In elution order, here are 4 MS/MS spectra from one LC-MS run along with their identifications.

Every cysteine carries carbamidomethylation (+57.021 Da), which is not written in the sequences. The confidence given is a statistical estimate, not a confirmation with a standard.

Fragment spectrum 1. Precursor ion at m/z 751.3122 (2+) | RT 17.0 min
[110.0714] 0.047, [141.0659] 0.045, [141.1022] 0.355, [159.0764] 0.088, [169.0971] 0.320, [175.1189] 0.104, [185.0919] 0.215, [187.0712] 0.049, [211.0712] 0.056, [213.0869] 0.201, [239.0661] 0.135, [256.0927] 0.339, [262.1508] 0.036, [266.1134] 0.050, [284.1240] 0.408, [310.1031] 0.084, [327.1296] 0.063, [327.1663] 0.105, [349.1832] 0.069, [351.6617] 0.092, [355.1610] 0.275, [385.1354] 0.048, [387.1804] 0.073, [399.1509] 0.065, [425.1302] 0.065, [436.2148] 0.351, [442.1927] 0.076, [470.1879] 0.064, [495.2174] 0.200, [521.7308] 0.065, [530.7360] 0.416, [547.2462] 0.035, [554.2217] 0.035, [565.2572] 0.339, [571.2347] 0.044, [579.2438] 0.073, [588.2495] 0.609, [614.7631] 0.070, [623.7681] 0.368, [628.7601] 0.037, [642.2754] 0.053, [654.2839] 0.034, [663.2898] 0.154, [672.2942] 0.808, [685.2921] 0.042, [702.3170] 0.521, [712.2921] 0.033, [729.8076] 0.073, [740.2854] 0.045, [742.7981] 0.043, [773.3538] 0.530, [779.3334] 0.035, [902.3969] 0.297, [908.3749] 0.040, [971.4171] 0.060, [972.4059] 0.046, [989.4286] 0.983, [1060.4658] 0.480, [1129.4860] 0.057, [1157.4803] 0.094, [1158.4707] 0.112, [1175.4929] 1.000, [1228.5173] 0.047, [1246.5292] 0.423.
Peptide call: [Carbamyl]-DPADASEAHESSSR
Confidence: 99%
Not ruled out: none found
Formula: C57H88N20O28
Organism: Homo sapiens
Observed mass: 1500.610 Da
Annotation:
| m/z | ion |
|---|---|
| 110.0714 | immonium H |
| 141.0659 | internal AS-H2O |
| 141.1022 | internal PA-CO |
| 159.0764 | internal AS |
| 169.0971 | internal PA |
| 175.1189 | y(1)+ |
| 187.0712 | internal AD |
| 256.0927 | b(2)+ |
| 262.1508 | y(2)+ |
| 284.1240 | internal PAD |
| 327.1296 | b(3)+ |
| 349.1832 | y(3)+ |
| 355.1610 | internal PADA |
| 387.1804 | y(7)++ |
| 436.2148 | y(4)+ |
| 442.1927 | internal PADAS |
| 495.2174 | y(9)++ |
| 521.7308 | y(10)-H2O++ |
| 530.7360 | y(10)++ |
| 547.2462 | y(5)-H2O+ |
| 565.2572 | y(5)+ |
| 571.2347 | internal PADASE |
| 579.2438 | y(11)-H2O++ |
| 588.2495 | y(11)++ |
| 614.7631 | y(12)-H2O++ |
| 623.7681 | y(12)++ |
| 663.2898 | y(13)-H2O++ |
| 672.2942 | y(13)++ |
| 685.2921 | y(6)-NH3+ |
| 702.3170 | y(6)+ |
| 742.7981 | precursor-NH3++ |
| 773.3538 | y(7)+ |
| 902.3969 | y(8)+ |
| 971.4171 | y(9)-H2O+ |
| 972.4059 | y(9)-NH3+ |
| 989.4286 | y(9)+ |
| 1060.4658 | y(10)+ |
| 1157.4803 | y(11)-H2O+ |
| 1158.4707 | y(11)-NH3+ |
| 1175.4929 | y(11)+ |
| 1228.5173 | y(12)-H2O+ |
| 1246.5292 | y(12)+ |

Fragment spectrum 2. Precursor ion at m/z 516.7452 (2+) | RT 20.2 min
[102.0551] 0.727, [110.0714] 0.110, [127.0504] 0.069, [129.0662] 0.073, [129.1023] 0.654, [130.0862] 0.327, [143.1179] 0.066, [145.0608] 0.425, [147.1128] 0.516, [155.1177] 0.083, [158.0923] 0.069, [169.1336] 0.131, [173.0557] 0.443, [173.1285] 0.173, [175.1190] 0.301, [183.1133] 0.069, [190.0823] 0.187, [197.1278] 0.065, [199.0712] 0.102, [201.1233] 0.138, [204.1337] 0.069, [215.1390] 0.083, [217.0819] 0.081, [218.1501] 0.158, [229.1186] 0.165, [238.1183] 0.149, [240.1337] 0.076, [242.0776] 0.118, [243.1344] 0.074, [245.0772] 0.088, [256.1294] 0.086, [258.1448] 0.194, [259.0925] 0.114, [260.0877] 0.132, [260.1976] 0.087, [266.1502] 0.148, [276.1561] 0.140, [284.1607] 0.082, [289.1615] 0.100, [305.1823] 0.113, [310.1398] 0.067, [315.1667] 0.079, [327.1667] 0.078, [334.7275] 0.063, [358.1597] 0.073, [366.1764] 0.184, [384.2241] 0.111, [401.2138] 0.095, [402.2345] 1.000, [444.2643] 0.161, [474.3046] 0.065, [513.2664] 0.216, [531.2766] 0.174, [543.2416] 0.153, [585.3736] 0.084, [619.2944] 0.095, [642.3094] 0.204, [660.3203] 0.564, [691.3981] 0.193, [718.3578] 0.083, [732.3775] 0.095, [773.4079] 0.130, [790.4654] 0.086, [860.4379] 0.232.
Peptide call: [Carbamyl]-ESIEEPSAK
Confidence: 99%
Not ruled out: none found
Formula: C42H69N11O19
Organism: Homo sapiens
Observed mass: 1031.476 Da
Annotation:
| m/z | ion |
|---|---|
| 102.0551 | immonium E |
| 129.1023 | y(1)-H2O+ |
| 130.0862 | y(1)-NH3+ |
| 145.0608 | a(1)+ |
| 147.1128 | y(1)+ |
| 173.0557 | b(1)+ |
| 201.1233 | y(2)-NH3+ |
| 215.1390 | internal IE-CO |
| 218.1501 | y(2)+ |
| 238.1183 | internal PSA-H2O |
| 242.0776 | b(2)-H2O+ |
| 243.1344 | internal IE |
| 256.1294 | internal PSA |
| 259.0925 | internal EE |
| 260.0877 | b(2)+ |
| 305.1823 | y(3)+ |
| 384.2241 | y(4)-H2O+ |
| 402.2345 | y(4)+ |
| 513.2664 | y(5)-H2O+ |
| 531.2766 | y(5)+ |
| 642.3094 | y(6)-H2O+ |
| 660.3203 | y(6)+ |
| 773.4079 | y(7)+ |
| 860.4379 | y(8)+ |

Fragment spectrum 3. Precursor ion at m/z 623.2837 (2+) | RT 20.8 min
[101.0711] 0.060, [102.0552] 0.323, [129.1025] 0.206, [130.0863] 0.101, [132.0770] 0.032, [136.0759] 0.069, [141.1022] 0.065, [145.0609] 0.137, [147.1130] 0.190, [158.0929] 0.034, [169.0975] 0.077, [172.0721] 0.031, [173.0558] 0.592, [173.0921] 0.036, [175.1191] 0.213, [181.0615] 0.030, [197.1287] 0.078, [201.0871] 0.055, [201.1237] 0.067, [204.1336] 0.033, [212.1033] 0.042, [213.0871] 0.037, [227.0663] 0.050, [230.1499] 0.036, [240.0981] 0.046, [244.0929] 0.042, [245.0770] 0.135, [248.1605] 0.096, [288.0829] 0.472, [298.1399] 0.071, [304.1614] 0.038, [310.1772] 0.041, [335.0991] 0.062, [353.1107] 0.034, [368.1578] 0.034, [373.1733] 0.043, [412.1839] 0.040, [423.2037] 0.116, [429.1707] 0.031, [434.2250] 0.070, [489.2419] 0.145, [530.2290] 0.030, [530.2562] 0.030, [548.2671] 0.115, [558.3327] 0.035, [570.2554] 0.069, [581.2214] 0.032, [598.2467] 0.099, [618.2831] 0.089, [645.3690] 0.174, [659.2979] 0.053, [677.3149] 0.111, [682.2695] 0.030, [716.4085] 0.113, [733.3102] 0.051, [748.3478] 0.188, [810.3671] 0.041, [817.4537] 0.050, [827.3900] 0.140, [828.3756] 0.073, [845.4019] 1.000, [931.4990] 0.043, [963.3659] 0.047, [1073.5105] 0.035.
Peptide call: [Carbamyl]-EDLPAENGETK
Confidence: 99%
Not ruled out: none found
Formula: C50H80N14O23
Organism: Homo sapiens
Observed mass: 1244.553 Da
Annotation:
| m/z | ion |
|---|---|
| 102.0552 | immonium E |
| 129.1025 | y(1)-H2O+ |
| 130.0863 | y(1)-NH3+ |
| 141.1022 | internal PA-CO |
| 145.0609 | a(1)+ |
| 147.1130 | y(1)+ |
| 169.0975 | internal PA |
| 172.0721 | internal NG |
| 173.0558 | b(1)+ |
| 173.0921 | internal AE-CO |
| 201.0871 | internal AE |
| 230.1499 | y(2)-H2O+ |
| 244.0929 | internal EN |
| 248.1605 | y(2)+ |
| 288.0829 | b(2)+ |
| 298.1399 | internal PAE |
| 373.1733 | a(3)+ |
| 412.1839 | internal PAEN |
| 423.2037 | y(8)++ |
| 434.2250 | y(4)+ |
| 530.2562 | y(5)-H2O+ |
| 548.2671 | y(5)+ |
| 598.2467 | internal PAENGE |
| 659.2979 | y(6)-H2O+ |
| 677.3149 | y(6)+ |
| 748.3478 | y(7)+ |
| 827.3900 | y(8)-H2O+ |
| 828.3756 | y(8)-NH3+ |
| 845.4019 | y(8)+ |
| 1073.5105 | y(10)+ |

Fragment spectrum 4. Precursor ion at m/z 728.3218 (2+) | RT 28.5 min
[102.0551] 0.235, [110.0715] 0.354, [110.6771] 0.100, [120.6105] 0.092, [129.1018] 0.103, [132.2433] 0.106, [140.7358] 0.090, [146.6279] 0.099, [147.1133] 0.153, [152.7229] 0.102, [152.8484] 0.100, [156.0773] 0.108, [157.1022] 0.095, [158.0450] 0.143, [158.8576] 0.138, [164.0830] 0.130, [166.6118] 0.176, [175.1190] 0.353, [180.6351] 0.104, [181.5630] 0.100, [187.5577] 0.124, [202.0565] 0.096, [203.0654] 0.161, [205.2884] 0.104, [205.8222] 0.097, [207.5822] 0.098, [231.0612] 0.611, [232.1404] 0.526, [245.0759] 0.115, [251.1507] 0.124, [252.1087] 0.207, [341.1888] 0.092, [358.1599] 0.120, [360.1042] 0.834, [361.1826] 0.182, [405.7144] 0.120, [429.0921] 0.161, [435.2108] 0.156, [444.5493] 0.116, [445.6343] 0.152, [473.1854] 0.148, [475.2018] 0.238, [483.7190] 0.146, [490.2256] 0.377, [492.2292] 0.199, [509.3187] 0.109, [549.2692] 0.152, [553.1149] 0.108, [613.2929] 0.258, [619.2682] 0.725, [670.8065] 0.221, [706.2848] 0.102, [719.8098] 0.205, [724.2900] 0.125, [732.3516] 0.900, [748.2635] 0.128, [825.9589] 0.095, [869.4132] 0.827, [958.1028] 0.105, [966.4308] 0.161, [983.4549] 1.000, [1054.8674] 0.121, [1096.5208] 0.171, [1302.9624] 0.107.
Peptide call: N[Deamidated]DELNHLEEEGR
Confidence: 99%
Not ruled out: none found
Formula: C58H90N18O26
Organism: Homo sapiens
Observed mass: 1454.629 Da
Annotation:
| m/z | ion |
|---|---|
| 102.0551 | immonium E |
| 110.0715 | immonium H |
| 175.1190 | y(1)+ |
| 203.0654 | a(2)+ |
| 231.0612 | b(2)+ |
| 232.1404 | y(2)+ |
| 245.0759 | internal DE |
| 251.1507 | internal HL |
| 252.1087 | internal NH |
| 358.1599 | internal DEL |
| 360.1042 | b(3)+ |
| 361.1826 | y(3)+ |
| 435.2108 | y(7)++ |
| 473.1854 | b(4)+ |
| 475.2018 | b(8)-NH3++ |
| 490.2256 | y(4)+ |
| 492.2292 | y(8)++ |
| 613.2929 | y(10)++ |
| 619.2682 | y(5)+ |
| 670.8065 | y(11)++ |
| 706.2848 | b(6)-H2O+ |
| 719.8098 | precursor-NH3++ |
| 724.2900 | b(6)+ |
| 732.3516 | y(6)+ |
| 869.4132 | y(7)+ |
| 983.4549 | y(8)+ |

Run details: The biological material was derived from Homo sapiens. The sample: clinical group: histologically normal; time: adult; material: adrenal gland; extract: basic reversed-phase peptide fractionation; method: basic reversed-phase fractionation, LTQ Orbitrap Velos; fraction: 12. The peptides result from digestion with trypsin. The method of fragmentation was HCD.